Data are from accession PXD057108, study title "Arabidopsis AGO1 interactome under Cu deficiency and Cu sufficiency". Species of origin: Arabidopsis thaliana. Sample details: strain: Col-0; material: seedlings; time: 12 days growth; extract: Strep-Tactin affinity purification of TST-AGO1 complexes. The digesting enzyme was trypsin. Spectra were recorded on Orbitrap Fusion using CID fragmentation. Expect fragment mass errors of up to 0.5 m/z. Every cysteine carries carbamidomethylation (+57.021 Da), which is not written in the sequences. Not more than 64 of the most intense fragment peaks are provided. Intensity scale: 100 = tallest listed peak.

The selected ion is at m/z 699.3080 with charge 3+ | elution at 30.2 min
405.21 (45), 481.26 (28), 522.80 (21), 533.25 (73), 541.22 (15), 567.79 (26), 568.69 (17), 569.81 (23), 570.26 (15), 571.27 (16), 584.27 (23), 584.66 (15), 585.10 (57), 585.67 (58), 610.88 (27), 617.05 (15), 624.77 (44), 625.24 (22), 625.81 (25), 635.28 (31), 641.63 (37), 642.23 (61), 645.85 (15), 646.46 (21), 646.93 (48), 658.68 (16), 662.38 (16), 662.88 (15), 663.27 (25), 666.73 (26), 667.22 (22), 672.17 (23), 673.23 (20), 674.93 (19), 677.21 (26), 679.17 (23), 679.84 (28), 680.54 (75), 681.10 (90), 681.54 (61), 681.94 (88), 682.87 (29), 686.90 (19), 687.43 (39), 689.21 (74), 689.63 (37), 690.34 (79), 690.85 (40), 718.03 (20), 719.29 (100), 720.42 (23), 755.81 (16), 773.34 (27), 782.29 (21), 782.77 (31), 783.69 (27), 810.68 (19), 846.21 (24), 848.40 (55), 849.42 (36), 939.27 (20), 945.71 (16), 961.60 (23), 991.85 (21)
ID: ISEKESEDGCLEGEGATER
ID confidence: 99%
PTMs: only the fixed ones | Chemical formula: C82H134N24O38S | Theoretical neutral mass: 2094.9012 Da | Precursor mass error: +0.5 ppm | Explained intensity: 28% | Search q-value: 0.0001 | Stretches of unproven order: S2-C10, G15-A16, T17-R19
Assigned peaks: 405.21 y3+, 533.25 y5+, 662.38 y6+, 719.29 y7+, 848.40 y8+, 481.26 y9++, 991.85 y18++, 624.77 b11++, 689.21 b12++, 718.03 b13++, 782.77 b14++, 570.26 b5-NH3+, 961.60 b18++ or y9+, 720.42 y7+ M+1, 849.42 y8+ M+1